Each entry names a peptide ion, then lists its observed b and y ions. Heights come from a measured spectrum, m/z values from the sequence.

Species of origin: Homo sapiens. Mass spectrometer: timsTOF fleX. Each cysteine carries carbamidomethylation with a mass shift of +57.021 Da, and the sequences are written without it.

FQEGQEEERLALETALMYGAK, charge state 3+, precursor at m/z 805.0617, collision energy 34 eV
275.171	41	y3
276.134	60	b2
405.177	43	b3
438.235	54	y4
462.198	23	b4
567.247	42	b9^2+
569.275	38	y5
623.789	49	b10^2+
659.307	64	b11^2+
682.359	27	y6
715.849	50	b12^2+
753.396	63	y7
780.370	42	b13^2+
830.894	76	b14^2+
848.342	8	b7
854.444	32	y8
866.413	44	b15^2+
912.464	55	y16^2+
922.955	29	b16^2+
976.493	23	y17^2+
977.385	32	b8
983.487	18	y9
988.475	25	b17^2+
1005.004	27	y18^2+
1069.525	100	y19^2+
1070.007	55	b18^2+
1096.571	45	y10
1134.036	45	b20^2+
1167.608	30	y11
1317.607	21	b11

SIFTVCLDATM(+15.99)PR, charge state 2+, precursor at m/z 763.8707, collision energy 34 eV
419.207	12	y3
449.239	81	b4
520.255	75	y4
548.308	94	b5
591.292	84	y5
706.319	47	y6
708.339	81	b6
819.403	68	y7
821.423	19	b7
936.450	52	b8
979.434	100	y8
1078.502	69	y9
1108.534	68	b10
1179.550	61	y10
1326.618	90	y11

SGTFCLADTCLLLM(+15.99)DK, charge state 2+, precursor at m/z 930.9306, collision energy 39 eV
262.140	44	y2
409.175	82	y3
522.259	100	y4
553.208	45	b5
635.343	65	y5
666.292	54	b6
737.329	47	b7
748.427	49	y6
852.356	60	b8
908.458	43	y7
1009.506	39	y8
1124.533	70	y9
1195.570	33	y10
1226.518	54	b11
1308.654	33	y11
1339.602	22	b12
1452.686	40	b13
1468.684	37	y12
1599.722	10	b14

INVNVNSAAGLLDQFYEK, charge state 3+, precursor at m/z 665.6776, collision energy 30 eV
439.219	48	y3
441.246	70	b4
471.732	72	y7^2+
540.314	29	b5
586.287	70	y4
592.303	63	y10^2+
714.346	49	y5
741.389	62	b7
812.426	42	b8
829.373	100	y6
883.463	43	b9
940.485	39	b10
941.471	68	y17^2+
942.457	74	y7
1053.569	38	b11
1055.541	46	y8
1112.562	43	y9
1183.599	9	y10
1254.636	21	y11